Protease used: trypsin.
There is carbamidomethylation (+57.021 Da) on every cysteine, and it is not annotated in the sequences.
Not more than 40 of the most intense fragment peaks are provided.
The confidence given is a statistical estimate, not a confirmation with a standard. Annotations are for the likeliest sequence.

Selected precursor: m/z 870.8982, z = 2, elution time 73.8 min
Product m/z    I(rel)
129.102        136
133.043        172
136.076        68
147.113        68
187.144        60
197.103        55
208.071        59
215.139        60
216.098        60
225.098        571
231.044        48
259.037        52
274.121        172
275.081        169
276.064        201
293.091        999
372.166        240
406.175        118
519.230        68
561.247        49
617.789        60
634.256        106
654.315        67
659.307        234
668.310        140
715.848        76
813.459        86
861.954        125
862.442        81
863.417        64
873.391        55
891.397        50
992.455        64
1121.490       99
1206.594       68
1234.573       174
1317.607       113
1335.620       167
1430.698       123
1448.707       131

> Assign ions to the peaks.
y2 +CN = 293.091, y3 +I = 406.175, b2 +SH = 225.098, b3 +F = 372.166, b4 +F = 519.230, b5 +D = 634.256, b7 +KE = 891.397, b9 +TE = 1121.490, b9(2+) = 561.247, b10 +L = 1234.573, b10(2+) = 617.789, b11 +T = 1335.620, b11(2+) = 668.310, b12 +I = 1448.707, y2-H2O = 275.081, y2-NH3 = 276.064, b7-H2O = 873.391, b11-H2O = 1317.607, b11-H2O(2+) = 659.307, b12-H2O = 1430.698, b12-H2O(2+) = 715.848, a2 = 197.103, int(LT-CO) = 187.144, int(LT) = 215.139, int(IC) = 274.121, imm(C(cam)) = 133.043

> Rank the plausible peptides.
SHFFDKETELTICN
Probability: 0.99
Lower-ranked matches: none in contention